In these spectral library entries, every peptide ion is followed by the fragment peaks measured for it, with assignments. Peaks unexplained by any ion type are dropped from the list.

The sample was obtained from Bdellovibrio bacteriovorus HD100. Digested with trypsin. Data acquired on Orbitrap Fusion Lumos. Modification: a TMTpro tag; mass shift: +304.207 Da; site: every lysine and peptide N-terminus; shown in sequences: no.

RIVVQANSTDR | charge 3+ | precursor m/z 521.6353
175.119	100	y_1
231.161	18	b_1(2+)
273.119	14	y_2-NH3
450.801	17	b_5(2+)
478.225	17	y_4
486.318	15	b_6(2+)
515.961	23	p-NH3(3+)
543.339	27	b_7(2+)
557.372	38	b_2-NH3
586.855	17	b_8(2+)
592.266	18	y_5
656.440	42	b_3-NH3
663.304	34	y_6
694.891	35	b_10(2+)
774.337	23	y_7-NH3
791.365	41	y_7
890.427	27	y_8
989.497	29	y_9
1102.582	22	y_10
Probability: 99%

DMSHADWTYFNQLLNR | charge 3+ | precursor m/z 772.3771
110.071	30	H immonium
272.135	4	y_2-NH3
289.161	6	y_2
379.184	12	b_4-H2O(2+)
388.188	32	b_4(2+)
402.246	6	y_3
420.239	14	b_1
423.706	13	b_5(2+)
481.220	100	b_6(2+)
515.327	7	y_4
551.282	10	b_2
574.261	4	b_7(2+)
610.316	8	a_3
615.777	20	b_8-H2O(2+)
620.300	16	b_3-H2O
624.786	11	b_8(2+)
638.312	50	b_3
643.387	5	y_5
757.429	17	y_6
775.367	12	b_4
904.493	22	y_7
961.438	6	b_6
1067.560	27	y_8
1168.608	19	y_9
1354.691	17	y_10
1452.680	4	y_11-NH3
1469.710	13	y_11
1470.713	14	y_11 M+1
1540.749	8	y_12
1541.751	8	y_12 M+1
Probability: 99%

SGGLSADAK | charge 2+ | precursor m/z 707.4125
305.214	31	cleaved tag
392.245	28	b_1
451.320	34	y_1
506.289	22	b_3
522.356	99	y_2
591.377	13	a_4
619.375	35	b_4
637.384	21	y_3
698.406	13	p-H2O(2+)
777.438	24	b_6
795.452	28	y_5
892.467	100	b_7
963.505	22	b_8
965.557	11	y_7
1022.579	28	y_8
Probability: 99%